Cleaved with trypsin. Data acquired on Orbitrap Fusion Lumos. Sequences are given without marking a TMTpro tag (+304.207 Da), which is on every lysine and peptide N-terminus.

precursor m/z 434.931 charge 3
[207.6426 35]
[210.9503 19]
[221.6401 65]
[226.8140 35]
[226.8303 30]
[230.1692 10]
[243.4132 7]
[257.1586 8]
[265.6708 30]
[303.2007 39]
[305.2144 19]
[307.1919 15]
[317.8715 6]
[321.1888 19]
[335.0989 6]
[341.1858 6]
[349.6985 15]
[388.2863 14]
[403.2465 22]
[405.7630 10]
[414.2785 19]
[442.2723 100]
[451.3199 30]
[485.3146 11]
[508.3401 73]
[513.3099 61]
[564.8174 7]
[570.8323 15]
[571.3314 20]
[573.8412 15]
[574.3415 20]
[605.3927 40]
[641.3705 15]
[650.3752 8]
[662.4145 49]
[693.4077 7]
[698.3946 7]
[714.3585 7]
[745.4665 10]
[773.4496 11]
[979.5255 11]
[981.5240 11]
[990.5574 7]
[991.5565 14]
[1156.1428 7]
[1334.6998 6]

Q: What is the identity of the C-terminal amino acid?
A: Lysine, written K.

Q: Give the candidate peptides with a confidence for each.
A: HAQGPGK
Assignment confidence: firm, 99%

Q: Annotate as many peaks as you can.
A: 442.2723 = b1, 508.3401 = y2, 221.6401 = b1²⁺, 513.3099 = b2, 662.4145 = y4, 605.3927 = y3, 303.2007 = y3²⁺, 451.3199 = y1, 414.2785 = a1, 321.1888 = b3²⁺, 305.2144 = cleaved tag, 641.3705 = b3, 349.6985 = b4²⁺, 773.4496 = y5-NH3, 485.3146 = a2, 257.1586 = b2²⁺, 698.3946 = b4, 341.1858 = b4-NH3²⁺

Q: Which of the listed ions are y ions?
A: y1, y2, y3 and y4.

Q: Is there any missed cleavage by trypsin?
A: No.

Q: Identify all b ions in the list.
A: b1, b2, b3 and b4.

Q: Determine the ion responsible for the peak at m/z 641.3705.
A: Ion b3 is the peak at m/z 641.3705: the first 3 residues (HAQ), charge 1+.